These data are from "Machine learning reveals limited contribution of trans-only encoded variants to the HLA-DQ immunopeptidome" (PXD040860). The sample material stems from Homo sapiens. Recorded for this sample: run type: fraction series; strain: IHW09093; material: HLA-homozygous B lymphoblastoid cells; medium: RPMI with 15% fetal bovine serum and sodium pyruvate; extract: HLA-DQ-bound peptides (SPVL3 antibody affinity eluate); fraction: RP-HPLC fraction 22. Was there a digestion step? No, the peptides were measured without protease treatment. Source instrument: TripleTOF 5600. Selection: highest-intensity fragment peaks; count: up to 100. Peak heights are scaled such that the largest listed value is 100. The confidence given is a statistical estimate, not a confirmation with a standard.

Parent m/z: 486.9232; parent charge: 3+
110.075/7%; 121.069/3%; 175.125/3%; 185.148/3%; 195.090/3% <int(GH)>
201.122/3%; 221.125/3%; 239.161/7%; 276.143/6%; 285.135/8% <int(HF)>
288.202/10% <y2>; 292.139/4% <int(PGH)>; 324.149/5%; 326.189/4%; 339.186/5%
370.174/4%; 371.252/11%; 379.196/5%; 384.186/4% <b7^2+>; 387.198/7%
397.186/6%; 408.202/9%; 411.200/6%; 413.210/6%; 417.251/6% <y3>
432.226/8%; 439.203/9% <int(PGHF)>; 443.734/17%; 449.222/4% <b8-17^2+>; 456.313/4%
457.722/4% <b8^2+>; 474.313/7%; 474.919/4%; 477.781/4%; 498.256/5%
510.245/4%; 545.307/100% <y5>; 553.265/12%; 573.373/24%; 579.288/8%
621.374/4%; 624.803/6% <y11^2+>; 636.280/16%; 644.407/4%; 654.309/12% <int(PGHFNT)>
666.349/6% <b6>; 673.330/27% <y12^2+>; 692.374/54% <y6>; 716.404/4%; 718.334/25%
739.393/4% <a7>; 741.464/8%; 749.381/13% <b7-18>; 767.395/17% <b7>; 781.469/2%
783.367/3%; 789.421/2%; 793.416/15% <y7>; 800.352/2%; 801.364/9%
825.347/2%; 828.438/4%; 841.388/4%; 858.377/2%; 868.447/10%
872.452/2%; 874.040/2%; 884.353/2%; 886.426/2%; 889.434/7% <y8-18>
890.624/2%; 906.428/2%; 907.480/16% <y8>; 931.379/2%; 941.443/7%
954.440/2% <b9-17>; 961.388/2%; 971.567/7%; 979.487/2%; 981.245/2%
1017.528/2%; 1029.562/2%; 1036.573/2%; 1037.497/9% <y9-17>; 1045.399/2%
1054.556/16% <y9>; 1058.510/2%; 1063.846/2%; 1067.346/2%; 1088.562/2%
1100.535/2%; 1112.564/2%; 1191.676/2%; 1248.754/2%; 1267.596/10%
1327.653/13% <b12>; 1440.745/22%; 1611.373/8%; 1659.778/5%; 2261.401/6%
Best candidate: LPGHFNTFGAERL - very strong
Calculated monoisotopic mass: 1457.7415 Da
Intensity explained: 47%
Bond coverage: 10 of 12
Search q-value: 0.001
Source protein: Acyl-coenzyme A thioesterase MBLAC2 (MBLAC2, Q68D91)
Observed mass: 1457.748 Da